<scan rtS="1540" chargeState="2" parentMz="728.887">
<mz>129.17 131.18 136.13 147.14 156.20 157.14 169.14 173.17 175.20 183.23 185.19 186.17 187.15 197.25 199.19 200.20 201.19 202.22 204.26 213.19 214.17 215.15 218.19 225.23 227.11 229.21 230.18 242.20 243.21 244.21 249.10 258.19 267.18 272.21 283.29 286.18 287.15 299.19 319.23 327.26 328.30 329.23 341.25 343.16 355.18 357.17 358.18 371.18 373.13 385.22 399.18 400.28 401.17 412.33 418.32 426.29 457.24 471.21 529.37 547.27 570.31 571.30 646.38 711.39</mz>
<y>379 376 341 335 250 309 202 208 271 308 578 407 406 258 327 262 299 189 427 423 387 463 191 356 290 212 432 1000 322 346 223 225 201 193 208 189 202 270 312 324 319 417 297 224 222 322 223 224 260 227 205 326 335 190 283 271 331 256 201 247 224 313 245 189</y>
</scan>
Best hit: IQVNDQIVEVDGK (firm, 99%)
Modified residues: none | Elemental formula: C62H105N17O23 | Calculated monoisotopic mass: 1455.7569 Da | Matched intensity: 21% | Cleavages seen: 9 of 12 | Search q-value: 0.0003 | Source protein: Uncharacterized protein LOC551498 isoform X1 (551498, A0A7M7MPJ2) | Protein positions: 1322-1334 | Measured neutral mass: 1455.759 Da | Residues the ladder does not order: I1-Q2, N4-D5, Q6-I7
Interpreted peaks:
242.20,b2+
204.26,y2+
129.17,y1-H2O+
147.14,y1+
319.23,y3+
341.25,b3+
418.32,y4+
547.27,y5+
646.38,y6+
570.31,b5+
529.37,y5-H2O+

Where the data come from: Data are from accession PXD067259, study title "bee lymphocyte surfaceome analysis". Species sampled: Apis mellifera. Sample conditions: material: hemocytes; extract: cell-surface tryptic shaving peptides. Enzyme used for proteolysis: trypsin. Acquired on Orbitrap Exploris 240 with HCD. The fragment scans are low resolution (about ±0.5 m/z).